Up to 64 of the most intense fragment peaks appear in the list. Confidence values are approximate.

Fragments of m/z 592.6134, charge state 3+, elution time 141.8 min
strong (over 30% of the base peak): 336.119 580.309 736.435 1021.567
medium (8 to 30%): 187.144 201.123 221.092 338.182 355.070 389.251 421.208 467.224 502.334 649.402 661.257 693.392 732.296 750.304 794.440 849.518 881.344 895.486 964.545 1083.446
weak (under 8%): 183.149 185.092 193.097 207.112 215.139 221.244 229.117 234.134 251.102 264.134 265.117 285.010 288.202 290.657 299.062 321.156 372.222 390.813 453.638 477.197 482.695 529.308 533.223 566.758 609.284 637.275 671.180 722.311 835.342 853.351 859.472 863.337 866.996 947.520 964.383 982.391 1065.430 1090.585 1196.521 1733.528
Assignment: EDYRDAMTTLLEYR
P(correct): 99%
Elemental formula: C76H118N20O27S
Share of listed intensity explained: 35%
Bond coverage: 7 of 13
Protein match: Transcriptional regulator (CT1571, Q8KC55)
Measured neutral mass: 1774.818 Da
Annotated peaks:
* 338.182 = y2 +YR
* 467.224 = y3 +E
* 580.309 = y4 +L
* 290.657 = y4^2
* 693.392 = y5 +L
* 794.440 = y6 +T
* 895.486 = y7 +T
* 750.304 = b6
* 881.344 = b7 +M
* 982.391 = b8 +T
* 1083.446 = b9 +T
* 1196.521 = b10 +L
* 321.156 = y2-17
* 661.257 = b5-18
* 732.296 = b6-18
* 863.337 = b7-18
* 964.383 = b8-18
* 482.695 = b8-18^2
* 1065.430 = b9-18
* 533.223 = b9-18^2
* 722.311 = a6
* 853.351 = a7
Apparently also in the isolation window: YGDISFLTLR, 2+, precursor 592.82. Ions: b2 221.092, y2 288.202, b3 336.119, y3 389.251, y4 502.334, y5 649.402, y6 736.435, y7 849.518, y8 964.545, y9 1021.567

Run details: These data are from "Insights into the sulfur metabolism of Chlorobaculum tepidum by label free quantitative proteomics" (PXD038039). Sample source (organism): Chlorobaculum tepidum TLS. Sample conditions: material: whole cell lysate; time: 40 hours post incubation. The peptides result from digestion with trypsin. Fragmentation technique: HCD.